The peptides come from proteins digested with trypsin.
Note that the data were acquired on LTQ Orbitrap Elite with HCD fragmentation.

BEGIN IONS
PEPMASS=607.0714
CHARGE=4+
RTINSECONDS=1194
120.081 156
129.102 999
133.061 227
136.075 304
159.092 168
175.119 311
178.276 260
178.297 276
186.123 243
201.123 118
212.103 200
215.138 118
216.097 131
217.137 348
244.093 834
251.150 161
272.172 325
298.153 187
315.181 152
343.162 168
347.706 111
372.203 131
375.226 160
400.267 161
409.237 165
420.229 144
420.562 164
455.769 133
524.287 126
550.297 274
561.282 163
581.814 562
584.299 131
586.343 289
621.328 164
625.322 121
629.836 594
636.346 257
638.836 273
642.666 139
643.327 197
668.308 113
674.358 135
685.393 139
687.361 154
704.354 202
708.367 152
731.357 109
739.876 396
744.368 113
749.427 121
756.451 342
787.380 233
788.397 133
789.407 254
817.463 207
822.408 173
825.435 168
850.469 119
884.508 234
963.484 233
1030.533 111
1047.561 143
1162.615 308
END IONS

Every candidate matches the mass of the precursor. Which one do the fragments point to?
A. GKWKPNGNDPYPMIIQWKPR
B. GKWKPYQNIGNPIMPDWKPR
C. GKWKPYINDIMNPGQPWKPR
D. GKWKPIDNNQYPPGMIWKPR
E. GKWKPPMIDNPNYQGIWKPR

(E)

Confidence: 99%
Assignments: Imm-Y at 136.075; Imm-W at 159.092; y(1) at 175.119; b(2) at 186.123; y(2) at 272.172; int IDN at 343.162; b(6)++ at 347.706; b(3) at 372.203; y(3) at 400.267; y(10)+++ at 420.229; y(10)+++ 13C at 420.562; y(8)++ at 524.287; b(10)++ at 584.299; y(4) at 586.343; y(10)-NH3++ at 621.328; y(10)++ at 629.836; y(16)+++ at 642.666; int PPMIDN at 668.308; y(12)++ at 744.368; y(6) at 756.451; b(7) at 825.435; y(7) at 884.508; y(16)++ at 963.484; y(8)-NH3 at 1030.533; y(8) at 1047.561
Probably mixed in: HIYFITGETKDQVANSAFVER, charge 4, m/z 607.06; its peaks: b(2) at 251.150; y(4) at 550.297; b(4) at 561.282; y(6) at 708.367; y(7) at 822.408